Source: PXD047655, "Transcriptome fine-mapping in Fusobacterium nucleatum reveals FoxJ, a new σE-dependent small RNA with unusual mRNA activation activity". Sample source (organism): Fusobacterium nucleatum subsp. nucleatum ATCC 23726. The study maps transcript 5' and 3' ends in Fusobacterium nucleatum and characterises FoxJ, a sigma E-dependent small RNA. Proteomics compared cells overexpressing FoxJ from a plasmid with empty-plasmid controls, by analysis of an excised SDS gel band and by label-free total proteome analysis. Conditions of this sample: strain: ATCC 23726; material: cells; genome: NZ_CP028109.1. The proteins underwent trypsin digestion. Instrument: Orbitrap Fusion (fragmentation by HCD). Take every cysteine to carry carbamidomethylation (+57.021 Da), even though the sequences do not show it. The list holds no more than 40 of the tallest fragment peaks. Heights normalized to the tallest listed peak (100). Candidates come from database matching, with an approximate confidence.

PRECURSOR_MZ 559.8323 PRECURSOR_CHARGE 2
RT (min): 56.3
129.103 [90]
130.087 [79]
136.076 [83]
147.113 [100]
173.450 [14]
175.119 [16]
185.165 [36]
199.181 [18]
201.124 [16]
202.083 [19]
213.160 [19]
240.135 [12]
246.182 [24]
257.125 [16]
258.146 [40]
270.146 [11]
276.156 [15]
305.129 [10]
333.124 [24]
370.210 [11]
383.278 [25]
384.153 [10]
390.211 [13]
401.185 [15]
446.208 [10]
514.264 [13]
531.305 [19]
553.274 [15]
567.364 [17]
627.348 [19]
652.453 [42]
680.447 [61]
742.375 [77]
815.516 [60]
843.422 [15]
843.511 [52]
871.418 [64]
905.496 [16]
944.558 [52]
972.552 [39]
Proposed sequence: LLRPSLYEK
Match probability: 0.99
Modified residues: none | Chemical formula: C52H87N13O14 | Explained intensity: 61% | Species: Fusobacterium nucleatum | Order not fixed by the main ion series: L1-R3, P4-S5
Peak identities: 147.113 = y(1); 129.103 = y(1)-H2O; 136.076 = Imm-Y; 130.087 = y(1)-NH3; 680.447 = b(6); 815.516 = a(7); 843.511 = b(7); 944.558 = a(8); 652.453 = a(6); 258.146 = y(2)-H2O; 972.552 = b(8); 383.278 = b(3); 199.181 = a(2); 567.364 = b(5); 201.124 = int SL; 276.156 = y(2)
Probable second peptide in the scan: DREILDEVK/2 at m/z 558.80, with 246.182 = y(2); 514.264 = b(4); 627.348 = b(5); 742.375 = b(6); 871.418 = b(7)